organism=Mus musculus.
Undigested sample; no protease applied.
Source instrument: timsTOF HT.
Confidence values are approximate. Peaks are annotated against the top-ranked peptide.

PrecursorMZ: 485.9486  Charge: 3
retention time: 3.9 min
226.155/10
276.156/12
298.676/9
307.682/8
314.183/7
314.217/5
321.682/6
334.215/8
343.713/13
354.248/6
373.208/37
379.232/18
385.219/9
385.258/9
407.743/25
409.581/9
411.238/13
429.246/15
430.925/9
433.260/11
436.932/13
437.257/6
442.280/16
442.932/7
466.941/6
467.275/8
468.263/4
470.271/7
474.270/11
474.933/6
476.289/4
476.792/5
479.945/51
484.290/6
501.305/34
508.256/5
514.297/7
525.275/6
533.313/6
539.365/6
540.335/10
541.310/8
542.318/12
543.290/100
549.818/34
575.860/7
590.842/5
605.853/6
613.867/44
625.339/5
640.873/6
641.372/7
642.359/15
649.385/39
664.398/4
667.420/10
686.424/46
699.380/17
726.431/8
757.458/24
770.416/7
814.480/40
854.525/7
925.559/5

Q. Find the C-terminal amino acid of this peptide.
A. It is glutamate (E).

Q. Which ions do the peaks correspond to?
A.
| m/z | ion |
|---|---|
| 276.156 | y2 +KE |
| 373.208 | y3 +P |
| 501.305 | y4 +K |
| 686.424 | y6 +GK |
| 343.713 | y6^2 |
| 757.458 | y7 +A |
| 379.232 | y7^2 |
| 814.480 | y8 +G |
| 407.743 | y8^2 |
| 514.297 | y10^2 +NV |
| 549.818 | y11^2 +A |
| 613.867 | y12^2 +K |
| 409.581 | y12^3 |
| 649.385 | y13^2 +A |
| 433.260 | y13^3 |
| 466.941 | y14^3 +T |
| 429.246 | b5 |
| 543.290 | b6 +N |
| 642.359 | b7 +V |
| 321.682 | b7^2 |
| 699.380 | b8 +G |
| 770.416 | b9 +A |
| 542.318 | b12^2 +GKK |
| 590.842 | b13^2 +P |
| 541.310 | y11-NH3^2 |
| 640.873 | y13-NH3^2 |
| 411.238 | b5-H2O |
| 525.275 | b6-H2O |
| 533.313 | b12-H2O^2 |
| 479.945 | parent-H2O^3 |
| 226.155 | int(KP) |
| 314.183 | int(KAN) |
| 314.217 | int(GKK) |
| 354.248 | int(KKP) |
| 385.219 | int(AKAN) |
| 385.258 | int(AGKK) |
| 467.275 | y14^3 M+1 |
| 641.372 | y13-NH3^2 M+1 |

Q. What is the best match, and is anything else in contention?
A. GTAKANVGAGKKPKE (prob. 0.99)